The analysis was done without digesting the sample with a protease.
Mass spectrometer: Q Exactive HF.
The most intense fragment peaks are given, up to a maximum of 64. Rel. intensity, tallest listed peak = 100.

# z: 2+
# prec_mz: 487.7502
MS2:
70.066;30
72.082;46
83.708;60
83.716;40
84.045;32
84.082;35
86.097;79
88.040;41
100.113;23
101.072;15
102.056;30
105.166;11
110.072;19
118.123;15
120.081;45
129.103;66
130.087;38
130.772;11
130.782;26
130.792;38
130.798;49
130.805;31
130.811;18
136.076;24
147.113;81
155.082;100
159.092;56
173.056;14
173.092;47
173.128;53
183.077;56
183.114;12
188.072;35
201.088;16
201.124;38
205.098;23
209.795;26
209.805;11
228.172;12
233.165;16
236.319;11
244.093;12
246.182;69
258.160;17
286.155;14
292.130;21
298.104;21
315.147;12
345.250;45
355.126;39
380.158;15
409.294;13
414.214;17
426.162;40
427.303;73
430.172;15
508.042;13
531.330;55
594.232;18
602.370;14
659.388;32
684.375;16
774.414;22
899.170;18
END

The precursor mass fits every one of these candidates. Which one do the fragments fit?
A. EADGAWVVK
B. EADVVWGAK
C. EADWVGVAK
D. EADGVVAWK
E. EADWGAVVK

A; EADGAWVVK. The b and y ions that match come to 8 for A, 4 for B, 4 for C, 5 for D and 6 for E.

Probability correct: 99%
Labelled peaks: y1+ +K 147.113, y2+ +V 246.182, y3+ +V 345.250, y4+ +W 531.330, y5+ +A 602.370, y6+ +G 659.388, y7+ +D 774.414, b2+ +EA 201.088, y1-H2O+ 129.103, y1-NH3+ 130.087, y2-H2O+ 228.172, b2-H2O+ 183.077, b3-H2O+ 298.104, b4-H2O+ 355.126, b5-H2O+ 426.162, a1+ 102.056, a2+ 173.092, internal-ADG 244.093, internal-GAW 315.147, internal-GAWV 414.214, internal-DGAW 430.172, immonium V 72.082, immonium E-H2O 84.045, immonium K-NH3 84.082, immonium D 88.040, immonium W 159.092